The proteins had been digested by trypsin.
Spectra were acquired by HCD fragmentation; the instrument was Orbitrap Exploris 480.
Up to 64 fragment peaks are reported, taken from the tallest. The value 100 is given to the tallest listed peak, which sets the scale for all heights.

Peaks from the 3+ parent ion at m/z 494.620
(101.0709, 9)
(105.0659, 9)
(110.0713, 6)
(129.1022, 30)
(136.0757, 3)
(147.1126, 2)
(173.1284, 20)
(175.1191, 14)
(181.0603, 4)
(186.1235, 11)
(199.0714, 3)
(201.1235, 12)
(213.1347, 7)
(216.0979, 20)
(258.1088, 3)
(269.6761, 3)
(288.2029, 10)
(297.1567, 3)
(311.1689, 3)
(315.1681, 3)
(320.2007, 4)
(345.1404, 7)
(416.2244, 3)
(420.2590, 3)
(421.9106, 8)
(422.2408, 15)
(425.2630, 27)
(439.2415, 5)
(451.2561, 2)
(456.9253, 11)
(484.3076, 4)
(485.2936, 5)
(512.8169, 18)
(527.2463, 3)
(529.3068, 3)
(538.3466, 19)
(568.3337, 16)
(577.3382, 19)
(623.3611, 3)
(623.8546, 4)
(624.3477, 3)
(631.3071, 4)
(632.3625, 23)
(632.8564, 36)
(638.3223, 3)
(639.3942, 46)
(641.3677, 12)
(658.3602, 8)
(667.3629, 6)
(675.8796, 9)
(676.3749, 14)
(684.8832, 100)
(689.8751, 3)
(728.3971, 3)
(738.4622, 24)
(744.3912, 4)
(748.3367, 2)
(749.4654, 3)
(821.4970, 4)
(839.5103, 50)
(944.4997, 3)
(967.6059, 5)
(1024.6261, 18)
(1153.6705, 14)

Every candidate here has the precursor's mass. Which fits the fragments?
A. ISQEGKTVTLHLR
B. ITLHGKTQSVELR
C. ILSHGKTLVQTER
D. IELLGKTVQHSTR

Answer: A

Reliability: 99%
Marked peaks: 101.0709 is imm Q; 110.0713 is imm H; 173.1284 is a2; 175.1191 is y1; 186.1235 is GK internal; 201.1235 is b2; 213.1347 is y3(2+); 216.0979 is SQ internal; 258.1088 is QE internal; 269.6761 is y4(2+); 288.2029 is y2; 297.1567 is EGK-H2O internal; 311.1689 is b3-H2O; 315.1681 is EGK internal; 320.2007 is y5(2+); 345.1404 is SQE internal; 420.2590 is y7(2+); 425.2630 is y3; 456.9253 is y12(3+); 484.3076 is y8(2+); 512.8169 is y9(2+); 538.3466 is y4; 568.3337 is y10-H2O(2+); 577.3382 is y10(2+); 632.3625 is y11-H2O(2+); 632.8564 is y11-NH3(2+); 639.3942 is y5; 641.3677 is y11(2+); 675.8796 is y12-H2O(2+); 676.3749 is y12-NH3(2+); 684.8832 is y12(2+); 738.4622 is y6; 744.3912 is b7; 821.4970 is y7-H2O; 839.5103 is y7; 944.4997 is b9; 967.6059 is y8; 1024.6261 is y9; 1153.6705 is y10